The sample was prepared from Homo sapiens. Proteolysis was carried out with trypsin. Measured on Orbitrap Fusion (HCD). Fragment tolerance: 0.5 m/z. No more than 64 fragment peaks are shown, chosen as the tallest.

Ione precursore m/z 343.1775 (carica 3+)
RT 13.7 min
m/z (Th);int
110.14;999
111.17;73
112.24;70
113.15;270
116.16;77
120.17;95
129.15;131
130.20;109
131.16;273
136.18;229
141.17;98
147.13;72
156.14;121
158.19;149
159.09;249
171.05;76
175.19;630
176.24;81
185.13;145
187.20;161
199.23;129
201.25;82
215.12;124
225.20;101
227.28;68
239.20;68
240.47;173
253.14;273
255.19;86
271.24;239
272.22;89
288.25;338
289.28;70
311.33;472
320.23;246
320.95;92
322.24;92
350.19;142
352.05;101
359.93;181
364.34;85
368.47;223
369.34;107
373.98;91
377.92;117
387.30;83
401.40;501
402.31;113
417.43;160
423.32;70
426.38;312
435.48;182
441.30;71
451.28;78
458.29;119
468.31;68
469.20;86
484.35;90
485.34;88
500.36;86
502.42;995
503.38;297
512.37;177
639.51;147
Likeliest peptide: GTDDHTLIR (99%)
PTMs: none
Molecular formula: C42H70N14O16
Monoisotopic mass: 1026.5094 Da
Precursor mass error: +1.2 ppm
Explained intensity: 48%
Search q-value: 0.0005
Organism: Homo sapiens
Precursor neutral mass: 1026.511 Da
Peptide ends: one end was not made by the enzyme
Order not shown by the fragments: G1-T2
Assignments:
110.14,imm. H
131.16,a2
141.17,b2-H2O
158.19,y1-NH3
159.09,b2
175.19,y1
271.24,y2-NH3
288.25,y2
320.23,y5++
377.92,y6++
401.40,y3
402.31,y3 13C
435.48,y7++
502.42,y4
503.38,y4 13C
639.51,y5